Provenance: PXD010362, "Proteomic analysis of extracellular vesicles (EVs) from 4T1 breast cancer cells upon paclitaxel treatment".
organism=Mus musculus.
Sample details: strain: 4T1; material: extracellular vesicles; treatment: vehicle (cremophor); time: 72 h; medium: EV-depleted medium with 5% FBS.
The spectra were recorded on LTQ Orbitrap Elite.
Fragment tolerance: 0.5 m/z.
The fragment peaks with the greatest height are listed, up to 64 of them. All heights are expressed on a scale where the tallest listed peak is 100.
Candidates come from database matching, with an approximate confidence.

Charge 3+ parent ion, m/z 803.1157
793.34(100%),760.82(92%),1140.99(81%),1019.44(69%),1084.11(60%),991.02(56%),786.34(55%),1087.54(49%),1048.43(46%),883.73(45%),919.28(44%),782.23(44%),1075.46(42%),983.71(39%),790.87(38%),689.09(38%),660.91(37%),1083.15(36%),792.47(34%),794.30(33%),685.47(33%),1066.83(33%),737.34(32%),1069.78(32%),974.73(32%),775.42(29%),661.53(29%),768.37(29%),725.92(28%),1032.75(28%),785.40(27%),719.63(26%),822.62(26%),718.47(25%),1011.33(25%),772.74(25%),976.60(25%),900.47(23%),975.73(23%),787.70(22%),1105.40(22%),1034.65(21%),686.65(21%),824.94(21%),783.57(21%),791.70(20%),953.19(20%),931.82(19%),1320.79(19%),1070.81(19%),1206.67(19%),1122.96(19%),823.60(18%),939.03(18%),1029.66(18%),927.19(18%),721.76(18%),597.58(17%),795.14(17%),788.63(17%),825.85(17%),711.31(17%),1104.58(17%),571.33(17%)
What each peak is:
y6 685.47
y7 +H 822.62
y11 1320.79
y11(2+) 660.91
y15(2+) 883.73
y16(2+) +A 919.28
y17(2+) +E 983.71
y18(2+) +E 1048.43
y19(2+) +L 1104.58
y20(3+) +A 760.82
b5 571.33
b10 1087.54
b14(2+) 793.34
b9 or y17-H2O(2+) 974.73
Peptide call: KALEEAGFKLPC(+57.02)QLHQVIVAR
P(correct): 99%
Other possibilities: none close
Modifications: carbamidomethylation on C12 | Theoretical neutral mass: 2406.3206 Da | Explained intensity: 29% | Cleavages seen: 9 of 20 | Source protein: Calpain-2 catalytic subunit (Capn2, O08529) | Protein positions: 629-649 | Species: Mus musculus | Neutral mass: 2406.325 Da